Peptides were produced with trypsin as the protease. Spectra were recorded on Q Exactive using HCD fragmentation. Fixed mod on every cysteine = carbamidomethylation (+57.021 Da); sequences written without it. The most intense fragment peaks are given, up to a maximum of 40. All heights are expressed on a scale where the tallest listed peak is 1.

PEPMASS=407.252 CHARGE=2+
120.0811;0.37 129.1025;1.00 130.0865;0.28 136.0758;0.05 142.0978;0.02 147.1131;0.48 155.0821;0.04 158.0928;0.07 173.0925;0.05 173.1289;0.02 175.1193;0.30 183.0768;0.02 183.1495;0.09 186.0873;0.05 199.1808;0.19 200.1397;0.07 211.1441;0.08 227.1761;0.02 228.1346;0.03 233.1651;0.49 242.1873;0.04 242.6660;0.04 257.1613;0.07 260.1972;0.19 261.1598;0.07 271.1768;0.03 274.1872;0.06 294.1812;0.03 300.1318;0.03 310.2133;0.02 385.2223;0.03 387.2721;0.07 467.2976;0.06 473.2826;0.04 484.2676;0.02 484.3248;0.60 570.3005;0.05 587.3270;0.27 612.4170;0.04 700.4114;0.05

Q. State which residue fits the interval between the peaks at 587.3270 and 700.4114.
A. With a residue mass of 113.0841, leucine or isoleucine (L/I) matches the gap of 113.0844.

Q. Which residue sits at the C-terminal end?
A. Arginine, written R.

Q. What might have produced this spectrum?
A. LINANLR - 95%

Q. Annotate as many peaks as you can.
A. y1-NH3 (158.0928) | y1 (175.1193) | a2 (199.1808) | b2 (227.1761) | y2-NH3 (271.1768) | y3-NH3 (385.2223) | y4 (473.2826) | y5-NH3 (570.3005) | y5 (587.3270) | y6 (700.4114)

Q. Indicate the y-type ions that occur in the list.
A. y1, y4, y5 and y6.